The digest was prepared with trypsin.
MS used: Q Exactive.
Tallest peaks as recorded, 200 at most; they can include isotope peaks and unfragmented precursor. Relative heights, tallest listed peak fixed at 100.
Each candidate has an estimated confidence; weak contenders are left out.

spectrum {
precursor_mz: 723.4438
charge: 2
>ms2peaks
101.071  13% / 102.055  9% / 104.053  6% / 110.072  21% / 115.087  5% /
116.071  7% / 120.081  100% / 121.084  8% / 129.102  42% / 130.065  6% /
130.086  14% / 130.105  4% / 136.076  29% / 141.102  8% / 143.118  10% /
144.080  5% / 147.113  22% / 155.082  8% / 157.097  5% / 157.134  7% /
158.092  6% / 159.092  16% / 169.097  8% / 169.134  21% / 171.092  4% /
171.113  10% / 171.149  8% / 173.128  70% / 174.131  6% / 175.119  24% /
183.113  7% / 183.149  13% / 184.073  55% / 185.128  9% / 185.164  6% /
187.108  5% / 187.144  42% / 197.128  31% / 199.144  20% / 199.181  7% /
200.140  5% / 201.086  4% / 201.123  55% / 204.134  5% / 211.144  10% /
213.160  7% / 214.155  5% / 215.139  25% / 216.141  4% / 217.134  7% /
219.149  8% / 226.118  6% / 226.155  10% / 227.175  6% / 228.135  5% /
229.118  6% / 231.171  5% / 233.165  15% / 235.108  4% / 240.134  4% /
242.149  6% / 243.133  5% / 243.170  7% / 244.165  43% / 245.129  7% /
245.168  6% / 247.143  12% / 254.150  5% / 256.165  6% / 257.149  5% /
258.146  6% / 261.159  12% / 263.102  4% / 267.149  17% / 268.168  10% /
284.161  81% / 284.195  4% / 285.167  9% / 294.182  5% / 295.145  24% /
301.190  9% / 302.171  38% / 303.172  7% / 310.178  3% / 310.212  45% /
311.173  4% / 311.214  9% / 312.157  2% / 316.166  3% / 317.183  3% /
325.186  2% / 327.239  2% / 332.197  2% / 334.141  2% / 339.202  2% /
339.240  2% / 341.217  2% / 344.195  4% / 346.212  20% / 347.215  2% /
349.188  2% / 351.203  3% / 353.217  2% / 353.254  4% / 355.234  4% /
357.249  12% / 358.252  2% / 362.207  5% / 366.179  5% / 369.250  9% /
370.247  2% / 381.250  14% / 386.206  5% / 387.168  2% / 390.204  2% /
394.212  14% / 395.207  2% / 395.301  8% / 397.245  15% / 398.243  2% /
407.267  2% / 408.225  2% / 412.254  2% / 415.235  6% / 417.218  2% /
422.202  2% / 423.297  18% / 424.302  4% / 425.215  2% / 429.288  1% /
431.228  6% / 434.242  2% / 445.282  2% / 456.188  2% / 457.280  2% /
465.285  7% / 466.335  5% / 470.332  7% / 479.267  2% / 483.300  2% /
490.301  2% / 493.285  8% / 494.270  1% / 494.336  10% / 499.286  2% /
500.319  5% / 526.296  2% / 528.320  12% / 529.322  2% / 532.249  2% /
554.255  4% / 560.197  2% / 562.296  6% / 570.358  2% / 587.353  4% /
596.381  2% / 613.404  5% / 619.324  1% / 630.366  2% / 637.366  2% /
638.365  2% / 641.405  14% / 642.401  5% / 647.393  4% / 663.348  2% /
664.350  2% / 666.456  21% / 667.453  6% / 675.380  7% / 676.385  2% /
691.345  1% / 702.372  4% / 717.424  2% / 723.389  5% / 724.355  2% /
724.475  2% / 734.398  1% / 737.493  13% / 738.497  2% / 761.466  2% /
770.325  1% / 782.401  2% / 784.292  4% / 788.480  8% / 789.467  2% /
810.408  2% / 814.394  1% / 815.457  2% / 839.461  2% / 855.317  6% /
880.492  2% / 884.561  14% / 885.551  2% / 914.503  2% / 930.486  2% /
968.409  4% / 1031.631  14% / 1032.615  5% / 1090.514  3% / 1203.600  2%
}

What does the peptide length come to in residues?
13 amino acid residues.

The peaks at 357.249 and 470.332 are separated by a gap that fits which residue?
The observed gap, 113.083, agrees with the residue mass of leucine or isoleucine (L/I), 113.084.

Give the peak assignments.
Imm-F (120.081); b3-H2O (284.161); a2 (173.128); b2 (201.123); PVL internal (310.212); y2 (244.165); y1-H2O (129.102); b3 (302.171); y1 (147.113); y6 (666.456); PVLL internal (423.297); b4-H2O (397.245); APVL internal (381.250); y1-NH3 (130.086); y8 (884.561); y9 (1031.631); y7 (737.493); y3 (357.249); APV internal (268.168); y2-H2O (226.155); b3-H2O iso1 (285.167); y7++ (369.250); PVL internal iso1 (311.214); Imm-F iso1 (121.084); b2-H2O (183.113); y4 (470.332); b3 iso1 (303.172); y2 iso1 (245.168); FAPV internal (415.235); a2 iso1 (174.131); FFA internal (366.179); TIF internal (362.207); TIF-H2O internal (344.195); y1-H2O iso1 (130.105); PVLL internal iso1 (424.302); FAP internal (316.166); y7 iso1 (738.497); IFFA internal (479.267); IFF internal (408.225); y3 iso1 (358.252); y3-H2O (339.240)

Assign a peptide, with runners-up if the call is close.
{"SLTIFFAPVLLPK": "almost certain, 99%"}